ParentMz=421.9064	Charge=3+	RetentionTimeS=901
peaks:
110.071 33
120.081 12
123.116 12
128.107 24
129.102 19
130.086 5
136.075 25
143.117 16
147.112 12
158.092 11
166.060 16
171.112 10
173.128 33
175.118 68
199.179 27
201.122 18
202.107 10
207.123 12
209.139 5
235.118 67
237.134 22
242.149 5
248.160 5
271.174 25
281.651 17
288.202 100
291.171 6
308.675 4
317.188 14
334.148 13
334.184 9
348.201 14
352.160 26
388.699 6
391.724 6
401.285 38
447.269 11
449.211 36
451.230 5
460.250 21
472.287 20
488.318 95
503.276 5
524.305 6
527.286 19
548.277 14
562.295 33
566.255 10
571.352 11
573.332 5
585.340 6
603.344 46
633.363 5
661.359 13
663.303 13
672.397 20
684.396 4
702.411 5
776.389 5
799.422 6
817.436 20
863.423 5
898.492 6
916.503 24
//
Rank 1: LPHVDVDSILR
Certainty: 99%
Competing matches: nothing close
Modified residues: none; Elemental formula: C56H94N16O17; Explained intensity: 71%; Bond coverage: 9 of 10; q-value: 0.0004; Neutral mass: 1262.697 Da; Order taken from the database: L1-P2
Fragment annotation: immonium H (110.071), y1-NH3+ (158.092), int SI-CO (173.128), y1+ (175.118), int SI (201.122), int PH-CO (207.123), int HV-CO (209.139), int PH (235.118), int HV (237.134), y2-NH3+ (271.174), b5++ (281.651), y2+ (288.202), int PHV (334.184), b3+ (348.201), int HVD (352.160), b7++ (388.699), y3+ (401.285), b4+ (447.269), int PHVD (449.211), int HVDV (451.230), y4+ (488.318), y9++ (527.286), int PHVDV (548.277), b5+ (562.295), y5+ (603.344), b6+ (661.359), int PHVDVD (663.303), y6-H2O+ (684.396), y6+ (702.411), b7+ (776.389), y7-H2O+ (799.422), y7+ (817.436), b8+ (863.423), y8-H2O+ (898.492), y8+ (916.503)

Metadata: The study covers Dictyostelium discoideum and Salmonella enterica subsp. enterica serovar Typhimurium str. 14028S. Sample conditions: fraction: gel slice 3. The sample was digested using trypsin. Instrument: Q Exactive, HCD.